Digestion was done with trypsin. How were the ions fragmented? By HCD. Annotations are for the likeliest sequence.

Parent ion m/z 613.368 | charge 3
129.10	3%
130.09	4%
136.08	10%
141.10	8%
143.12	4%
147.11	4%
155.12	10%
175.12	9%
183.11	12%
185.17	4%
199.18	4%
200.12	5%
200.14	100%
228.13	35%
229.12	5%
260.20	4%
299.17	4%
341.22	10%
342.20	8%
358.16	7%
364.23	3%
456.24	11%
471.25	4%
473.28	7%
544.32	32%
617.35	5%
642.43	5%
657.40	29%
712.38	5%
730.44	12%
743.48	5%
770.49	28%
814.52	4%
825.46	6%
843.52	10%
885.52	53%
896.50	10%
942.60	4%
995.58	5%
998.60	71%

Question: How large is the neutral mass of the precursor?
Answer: 1837.082 Da, which is the difference m/z − 1.00728 multiplied by 3.

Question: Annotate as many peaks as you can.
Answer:
* 147.11 = y1+ +K
* 260.20 = y2+ +L
* 617.35 = y5+ +DEL
* 730.44 = y6+ +L
* 843.52 = y7+ +I
* 942.60 = y8+ +V
* 364.23 = b3+ +LLH
* 712.38 = b6+ +YQG
* 825.46 = b7+ +I
* 896.50 = b8+ +A
* 995.58 = b9+ +V
* 129.10 = y1-H2O+
* 130.09 = y1-NH3+
* 199.18 = a2+
* 136.08 = immonium Y

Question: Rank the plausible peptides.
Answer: LLHYQGIAVILDELLK
Confidence in the match: almost certain, 99%

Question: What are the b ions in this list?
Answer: b3, b6, b7, b8 and b9.

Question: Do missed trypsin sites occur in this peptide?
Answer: It has none.

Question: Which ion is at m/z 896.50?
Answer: At m/z 896.50: b8+, corresponding to the first 8 residues (LLHYQGIA), charge 1+.